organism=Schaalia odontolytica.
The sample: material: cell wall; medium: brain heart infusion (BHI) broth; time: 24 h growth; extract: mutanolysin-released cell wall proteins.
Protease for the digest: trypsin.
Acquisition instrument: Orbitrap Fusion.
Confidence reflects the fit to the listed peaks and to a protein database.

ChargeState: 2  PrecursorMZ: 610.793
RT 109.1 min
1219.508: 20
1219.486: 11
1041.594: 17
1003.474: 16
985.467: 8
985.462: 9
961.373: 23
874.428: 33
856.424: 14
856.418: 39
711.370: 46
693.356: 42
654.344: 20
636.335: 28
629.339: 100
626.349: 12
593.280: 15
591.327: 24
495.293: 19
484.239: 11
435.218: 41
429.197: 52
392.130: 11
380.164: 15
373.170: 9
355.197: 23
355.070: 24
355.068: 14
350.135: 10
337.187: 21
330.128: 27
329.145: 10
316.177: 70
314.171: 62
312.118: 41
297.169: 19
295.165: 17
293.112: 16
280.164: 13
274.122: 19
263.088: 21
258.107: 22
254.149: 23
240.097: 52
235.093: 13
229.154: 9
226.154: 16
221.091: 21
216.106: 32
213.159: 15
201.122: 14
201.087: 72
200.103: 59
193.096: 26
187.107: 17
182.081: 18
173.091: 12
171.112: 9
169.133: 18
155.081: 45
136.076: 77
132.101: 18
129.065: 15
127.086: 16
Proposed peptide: GPVTEGLGYEQA
Reliability: 99%
PTMs: none
Molecular formula: C53H81N13O20
Calculated monoisotopic mass: 1219.5721 Da
Matched intensity: 39%
Bonds covered: 8 of 11
Neutral mass: 1219.571 Da
Peptide ends: one end was not made by the enzyme
Peak annotations:
127.09: a(2)+
136.08: immonium Y
155.08: b(2)+
200.10: y(2)-H2O+
201.09: y(2)-NH3+
226.15: a(3)+
254.15: b(3)+
329.15: y(3)-H2O+
330.13: y(3)-NH3+
337.19: b(4)-H2O+
350.14: int GYE
355.20: b(4)+
484.24: b(5)+
626.35: a(7)+
636.34: b(7)-H2O+
654.34: b(7)+
693.36: b(8)-H2O+
711.37: b(8)+
856.42: b(9)-H2O+
874.43: b(9)+
985.46: b(10)-H2O+
1003.47: b(10)+